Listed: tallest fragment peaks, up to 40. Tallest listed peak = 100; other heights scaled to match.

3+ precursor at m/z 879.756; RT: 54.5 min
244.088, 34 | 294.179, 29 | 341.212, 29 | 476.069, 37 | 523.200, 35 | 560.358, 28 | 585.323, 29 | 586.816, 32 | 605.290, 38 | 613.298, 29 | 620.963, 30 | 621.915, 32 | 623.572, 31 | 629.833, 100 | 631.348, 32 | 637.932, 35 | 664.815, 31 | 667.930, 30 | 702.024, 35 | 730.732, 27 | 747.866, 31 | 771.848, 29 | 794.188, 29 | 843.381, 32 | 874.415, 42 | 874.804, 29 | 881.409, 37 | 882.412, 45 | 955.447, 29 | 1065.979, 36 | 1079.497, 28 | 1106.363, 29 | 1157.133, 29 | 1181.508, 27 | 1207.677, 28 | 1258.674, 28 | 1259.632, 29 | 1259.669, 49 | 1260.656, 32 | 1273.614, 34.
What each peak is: y10(2+) = 605.290
ID: (+57.02)-YPDSHQLFVGNLPHDIDENELK, long shot, 30%; alternatively other, likely, 70%
Neutral mass: 2636.246 Da

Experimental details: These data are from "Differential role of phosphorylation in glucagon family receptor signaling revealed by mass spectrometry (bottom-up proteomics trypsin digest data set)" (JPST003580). The sample analysed here came from Homo sapiens. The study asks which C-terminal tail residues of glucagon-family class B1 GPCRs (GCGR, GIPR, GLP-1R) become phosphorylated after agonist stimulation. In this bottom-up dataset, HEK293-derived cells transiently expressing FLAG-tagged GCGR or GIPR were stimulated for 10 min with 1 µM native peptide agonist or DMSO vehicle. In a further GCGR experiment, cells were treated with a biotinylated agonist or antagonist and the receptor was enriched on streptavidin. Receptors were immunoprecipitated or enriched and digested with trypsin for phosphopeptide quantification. The sample: strain: FreeStyle 293-F; material: cells; treatment: biotinylated GCGR agonist; dose: 1 µM; time: 10 min. Cleaved with trypsin.